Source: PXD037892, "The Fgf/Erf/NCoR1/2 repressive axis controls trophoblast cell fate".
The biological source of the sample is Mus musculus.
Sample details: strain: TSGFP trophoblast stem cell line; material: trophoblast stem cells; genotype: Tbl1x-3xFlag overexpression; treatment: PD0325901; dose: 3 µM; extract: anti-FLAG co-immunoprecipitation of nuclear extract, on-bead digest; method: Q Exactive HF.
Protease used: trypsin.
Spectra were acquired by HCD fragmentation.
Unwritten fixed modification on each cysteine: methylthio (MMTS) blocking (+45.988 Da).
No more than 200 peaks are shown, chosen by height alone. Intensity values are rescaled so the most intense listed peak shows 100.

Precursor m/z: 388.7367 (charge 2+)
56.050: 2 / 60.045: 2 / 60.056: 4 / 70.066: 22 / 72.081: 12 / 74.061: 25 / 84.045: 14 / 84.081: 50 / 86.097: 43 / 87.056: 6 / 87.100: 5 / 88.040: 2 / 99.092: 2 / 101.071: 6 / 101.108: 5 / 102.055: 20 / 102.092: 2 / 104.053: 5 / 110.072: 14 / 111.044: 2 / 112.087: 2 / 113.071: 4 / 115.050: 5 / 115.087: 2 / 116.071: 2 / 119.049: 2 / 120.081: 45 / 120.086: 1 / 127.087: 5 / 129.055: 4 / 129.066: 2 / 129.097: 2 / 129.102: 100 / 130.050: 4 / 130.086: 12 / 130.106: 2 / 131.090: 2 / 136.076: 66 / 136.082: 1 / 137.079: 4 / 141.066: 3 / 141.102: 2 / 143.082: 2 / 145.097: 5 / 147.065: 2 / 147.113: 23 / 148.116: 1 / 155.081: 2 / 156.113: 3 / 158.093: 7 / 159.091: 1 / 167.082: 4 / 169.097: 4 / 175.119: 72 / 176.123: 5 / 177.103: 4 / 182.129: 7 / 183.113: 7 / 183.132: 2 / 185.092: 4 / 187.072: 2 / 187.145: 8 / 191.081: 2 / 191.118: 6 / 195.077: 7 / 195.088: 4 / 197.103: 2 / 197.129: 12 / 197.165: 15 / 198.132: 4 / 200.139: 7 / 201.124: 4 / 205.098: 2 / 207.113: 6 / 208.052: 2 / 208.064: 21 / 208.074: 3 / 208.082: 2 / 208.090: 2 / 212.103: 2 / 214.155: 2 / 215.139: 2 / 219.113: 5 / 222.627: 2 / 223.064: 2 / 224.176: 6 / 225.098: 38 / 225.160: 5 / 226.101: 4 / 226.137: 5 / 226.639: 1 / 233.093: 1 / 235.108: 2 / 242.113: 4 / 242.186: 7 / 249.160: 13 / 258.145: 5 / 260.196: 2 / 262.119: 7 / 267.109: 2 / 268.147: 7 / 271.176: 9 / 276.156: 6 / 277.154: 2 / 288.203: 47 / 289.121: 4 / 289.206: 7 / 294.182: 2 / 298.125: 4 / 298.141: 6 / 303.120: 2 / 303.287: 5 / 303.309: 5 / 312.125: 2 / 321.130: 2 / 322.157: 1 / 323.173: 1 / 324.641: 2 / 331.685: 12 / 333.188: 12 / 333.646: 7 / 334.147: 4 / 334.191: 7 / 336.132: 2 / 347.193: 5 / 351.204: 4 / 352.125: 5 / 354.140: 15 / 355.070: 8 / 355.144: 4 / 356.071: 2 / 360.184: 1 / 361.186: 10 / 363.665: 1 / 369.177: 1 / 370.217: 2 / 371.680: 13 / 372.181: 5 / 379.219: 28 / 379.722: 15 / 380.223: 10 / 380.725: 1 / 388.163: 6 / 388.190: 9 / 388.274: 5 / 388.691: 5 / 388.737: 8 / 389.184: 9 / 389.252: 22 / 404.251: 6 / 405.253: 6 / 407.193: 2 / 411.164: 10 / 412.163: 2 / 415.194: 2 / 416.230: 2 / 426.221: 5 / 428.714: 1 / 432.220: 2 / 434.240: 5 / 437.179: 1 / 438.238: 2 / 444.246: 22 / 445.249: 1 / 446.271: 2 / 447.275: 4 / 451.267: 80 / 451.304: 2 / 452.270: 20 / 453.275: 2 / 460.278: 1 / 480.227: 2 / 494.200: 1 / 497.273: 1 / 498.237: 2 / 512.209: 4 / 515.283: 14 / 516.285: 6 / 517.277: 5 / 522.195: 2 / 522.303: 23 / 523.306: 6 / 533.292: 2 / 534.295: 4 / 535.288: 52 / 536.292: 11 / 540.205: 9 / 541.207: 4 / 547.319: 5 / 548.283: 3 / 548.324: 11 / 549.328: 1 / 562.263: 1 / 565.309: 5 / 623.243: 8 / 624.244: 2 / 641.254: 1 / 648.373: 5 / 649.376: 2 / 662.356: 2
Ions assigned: y1 147.113 | y2 294.182 | y3 351.204 | y4 438.238 | y5 535.288 | y5++ 268.147 | y6 648.373 | b2 242.186 | y1-H2O 129.102 | y1-NH3 130.086 | y2-NH3 277.154 | y5-H2O 517.277 | b2-H2O 224.176 | b2-NH3 225.160 | a1 101.108 | p++ 388.737 | Imm-S 60.045 | Imm-P 70.066 | Imm-K-NH3 84.081 | Imm-L/I 86.097 | Imm-F 120.081 | Imm-L/I isotope 87.100 | y1-H2O isotope 130.106 | y1-NH3 isotope 131.090 | y1 isotope 148.116 | y5 isotope 536.292 | y6 isotope 649.376
Interpretation: KLPSGFK (0.85)
Chemical formula: C37H61N9O9; Calculated monoisotopic mass: 775.4592 Da; Error: -0.5 ppm; Explained intensity: 26%; Cleavages seen: 6 of 6; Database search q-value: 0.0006; Protein match: Death-inducer obliterator 1 (Dido1, Q8C9B9); Location: 586-592; Precursor neutral mass: 775.459 Da